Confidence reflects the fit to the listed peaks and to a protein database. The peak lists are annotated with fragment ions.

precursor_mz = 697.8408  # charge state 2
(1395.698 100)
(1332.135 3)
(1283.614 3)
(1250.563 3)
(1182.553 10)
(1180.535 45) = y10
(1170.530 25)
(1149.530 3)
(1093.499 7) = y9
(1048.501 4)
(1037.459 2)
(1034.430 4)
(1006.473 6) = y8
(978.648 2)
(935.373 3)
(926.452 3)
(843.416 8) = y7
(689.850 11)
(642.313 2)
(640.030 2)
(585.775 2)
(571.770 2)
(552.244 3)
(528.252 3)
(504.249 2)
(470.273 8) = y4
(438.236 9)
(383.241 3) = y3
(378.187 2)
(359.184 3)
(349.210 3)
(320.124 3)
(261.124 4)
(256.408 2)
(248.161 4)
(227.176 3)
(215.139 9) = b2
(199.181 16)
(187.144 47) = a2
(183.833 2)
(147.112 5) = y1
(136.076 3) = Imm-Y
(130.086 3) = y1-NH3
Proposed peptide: TISSYC(+57.02)NVSHVK (secure)
Modifications: carbamidomethylation on C6
Molecular formula: C59H95N17O20S
Monoisotopic mass: 1393.6660 Da
From protein: Uncharacterized protein LOC113508006 isoform X1 (LOC113508006, A0A7E5X249)
Position in protein: 80-91
Taxon: Trichoplusia ni
Neutral mass: 1393.667 Da
Stretches of unproven order: T1-I2, C6-V8, H10-V11

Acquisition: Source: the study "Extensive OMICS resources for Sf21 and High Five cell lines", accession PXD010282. The study's record names Spodoptera frugiperda and Trichoplusia ni. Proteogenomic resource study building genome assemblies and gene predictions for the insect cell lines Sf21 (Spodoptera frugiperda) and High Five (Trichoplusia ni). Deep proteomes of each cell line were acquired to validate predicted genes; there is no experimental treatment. Conditions of this sample: strain: High Five; material: cells; extract: tryptic peptides, high pH reversed-phase prefractionated; method: MaxQuant Andromeda peak list, HCD FTMS. Enzyme: trypsin. These are deconvoluted peaks, so an ion of higher charge, the precursor included, can appear at its 1+ m/z.